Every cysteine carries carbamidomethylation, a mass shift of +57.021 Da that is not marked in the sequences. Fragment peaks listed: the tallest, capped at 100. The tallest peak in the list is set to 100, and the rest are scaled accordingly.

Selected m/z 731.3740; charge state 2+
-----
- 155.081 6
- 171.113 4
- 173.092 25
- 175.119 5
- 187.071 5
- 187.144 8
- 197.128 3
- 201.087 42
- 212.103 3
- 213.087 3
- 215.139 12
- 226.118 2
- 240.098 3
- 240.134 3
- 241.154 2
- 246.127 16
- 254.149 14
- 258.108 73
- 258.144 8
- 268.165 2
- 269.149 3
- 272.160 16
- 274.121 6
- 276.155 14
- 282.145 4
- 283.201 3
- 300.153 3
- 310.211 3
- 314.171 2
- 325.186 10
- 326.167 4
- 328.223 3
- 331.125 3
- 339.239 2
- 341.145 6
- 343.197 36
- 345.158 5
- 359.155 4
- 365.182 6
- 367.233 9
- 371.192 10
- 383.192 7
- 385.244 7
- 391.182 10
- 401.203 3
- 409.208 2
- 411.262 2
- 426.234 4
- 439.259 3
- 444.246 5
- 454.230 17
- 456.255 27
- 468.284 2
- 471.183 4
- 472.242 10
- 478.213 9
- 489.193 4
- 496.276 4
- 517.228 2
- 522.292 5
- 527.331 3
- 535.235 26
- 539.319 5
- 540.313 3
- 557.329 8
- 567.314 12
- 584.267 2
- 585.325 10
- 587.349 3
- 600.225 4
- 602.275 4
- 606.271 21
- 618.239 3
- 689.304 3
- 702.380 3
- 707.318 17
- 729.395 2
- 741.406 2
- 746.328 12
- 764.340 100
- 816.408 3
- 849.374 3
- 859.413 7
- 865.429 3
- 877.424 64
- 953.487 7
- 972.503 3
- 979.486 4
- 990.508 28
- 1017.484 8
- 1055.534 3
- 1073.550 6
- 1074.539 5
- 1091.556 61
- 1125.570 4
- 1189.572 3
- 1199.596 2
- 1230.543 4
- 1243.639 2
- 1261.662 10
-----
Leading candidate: AEGITLIGTAGSDEK, confident
Formula: C61H104N16O25
Calculated mass: 1460.7359 Da
Precursor mass error: -1.6 ppm
Matched intensity: 75%
Species: Ruegeria pomeroyi
Precursor neutral mass: 1460.733 Da
Interpreted peaks: GI internal (171.113) | a2 (173.092) | EG internal (187.071) | IT-28 internal (187.144) | IT-18 internal (197.128) | b2 (201.087) | IT internal (215.139) | b3-18 (240.098) | GIT-18 internal (254.149) | b3 (258.108) | y2-18 (258.144) | GIT internal (272.160) | y2 (276.155) | EGI-18 internal (282.145) | EGI internal (300.153) | ITL-18 internal (310.211) | ITL internal (328.223) | AGSD internal (331.125) | a4 (343.197) | y7-18^2+ (345.158) | b4 (371.192) | GITL internal (385.244) | y3 (391.182) | EGIT internal (401.203) | a5 (444.246) | b5-18 (454.230) | b5 (472.242) | y4 (478.213) | y5-18 (517.228) | y5 (535.235) | a6 (557.329) | b6-18 (567.314) | b6 (585.325) | y6 (606.271) | y7-18 (689.304) | y7 (707.318) | y8-18 (746.328) | y8 (764.340) | y9-18 (859.413) | y9 (877.424) | y10-18 (972.503) | y10 (990.508) | y11-18 (1073.550) | y11-17 (1074.539) | y11 (1091.556) | y13 (1261.662)

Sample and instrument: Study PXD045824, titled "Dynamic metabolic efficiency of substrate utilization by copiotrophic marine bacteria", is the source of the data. The study's record names Alteromonas macleodii and Ruegeria pomeroyi DSS-3. The sample: strain: DSS-3; material: cells; medium: acetate. Cleavage enzyme: trypsin. The instrument was Orbitrap Fusion.